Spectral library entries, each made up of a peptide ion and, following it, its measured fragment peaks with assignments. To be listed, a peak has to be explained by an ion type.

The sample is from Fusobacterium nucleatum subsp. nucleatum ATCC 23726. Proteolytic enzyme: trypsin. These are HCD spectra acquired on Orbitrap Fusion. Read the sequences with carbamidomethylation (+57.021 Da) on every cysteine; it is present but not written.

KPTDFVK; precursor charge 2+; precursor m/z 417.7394
101.106	9	a1
120.080	54	imm(F)
129.102	100	y1-H2O
130.086	48	y1-NH3
147.112	66	y1
171.112	10	internal PT-CO
181.098	4	internal PT-H2O
199.107	15	internal PT
209.128	4	b2-NH3
217.083	7	internal TD
219.150	7	internal FV-CO
226.154	14	b2
235.106	3	internal DF-CO
246.181	22	y2
247.144	3	internal FV
263.103	13	internal DF
296.123	17	internal PTD-H2O
314.135	83	internal PTD
353.693	18	y6²⁺
362.172	5	internal DFV
364.150	23	internal TDF
393.249	29	y3
409.226	9	parent-NH3²⁺
424.217	4	b4-H2O
425.205	16	b4-NH3
442.230	15	b4
461.203	93	internal PTDF
508.278	18	y4
560.271	23	internal PTDFV
571.295	5	b5-H2O
572.275	13	b5-NH3
589.297	23	b5
591.314	6	y5-H2O
609.323	35	y5
660.366	5	a6
671.347	4	b6-NH3
688.365	13	b6
706.378	95	y6
ID confidence: 99%

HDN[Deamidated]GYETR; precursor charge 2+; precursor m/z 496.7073
110.072	100	imm(H)
136.076	5	imm(Y)
158.094	4	y1-NH3
175.121	13	y1
235.086	2	b2-H2O
253.097	37	b2
259.143	6	y2-NH3
276.171	34	y2
293.120	3	internal YE
350.119	7	b3-H2O
368.125	11	b3
588.219	3	b5
625.304	42	y5
717.260	5	b6
723.305	5	y6-NH3
740.334	40	y6
837.346	5	y7-H2O
855.361	41	y7
ID confidence: 99%